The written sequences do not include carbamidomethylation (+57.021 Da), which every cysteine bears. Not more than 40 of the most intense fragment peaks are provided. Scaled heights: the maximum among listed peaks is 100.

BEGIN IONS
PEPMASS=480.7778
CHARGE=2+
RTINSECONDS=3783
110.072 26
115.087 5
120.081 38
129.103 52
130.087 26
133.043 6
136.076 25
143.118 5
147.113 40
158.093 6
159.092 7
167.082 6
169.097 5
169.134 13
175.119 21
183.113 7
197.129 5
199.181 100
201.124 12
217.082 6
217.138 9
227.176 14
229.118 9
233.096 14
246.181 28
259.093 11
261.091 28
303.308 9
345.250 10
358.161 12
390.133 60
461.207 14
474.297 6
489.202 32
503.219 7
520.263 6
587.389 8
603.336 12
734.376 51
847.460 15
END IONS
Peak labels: 147.11 (y1), 246.18 (y2), 345.25 (y3), 474.30 (y4), 603.34 (y5), 734.38 (y6), 847.46 (y7), 227.18 (b2), 129.10 (y1-18), 130.09 (y1-17), 199.18 (a2), 358.16 (int EEV), 390.13 (int MEE), 489.20 (int MEEV), 503.22 (int IMEE)
Best candidate: IIMEEVVK (very high)
Molecular formula: C43H77N9O13S | Monoisotopic mass: 959.5362 Da | Mass error: +5.1 ppm | Matched intensity: 61% | Cleavages seen: 7 of 7 | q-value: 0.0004 | Source protein: Envoplakin (Evpl, Q9D952) | Location: 1461-1468 | Neutral mass: 959.541 Da | Residues whose order the peaks leave open: none

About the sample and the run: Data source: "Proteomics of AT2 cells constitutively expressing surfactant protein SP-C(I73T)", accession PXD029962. The sample is from Mus musculus. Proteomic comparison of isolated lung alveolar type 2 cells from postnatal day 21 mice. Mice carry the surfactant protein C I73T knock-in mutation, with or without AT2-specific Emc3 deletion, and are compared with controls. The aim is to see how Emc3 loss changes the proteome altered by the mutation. Recorded for this sample: strain: C57BL/6J; material: isolated lung alveolar type 2 cells; genotype: Sftpc I73T knock-in (I73T/CreERT). Proteolysis: trypsin. Spectra from Q Exactive HF, fragmentation method HCD.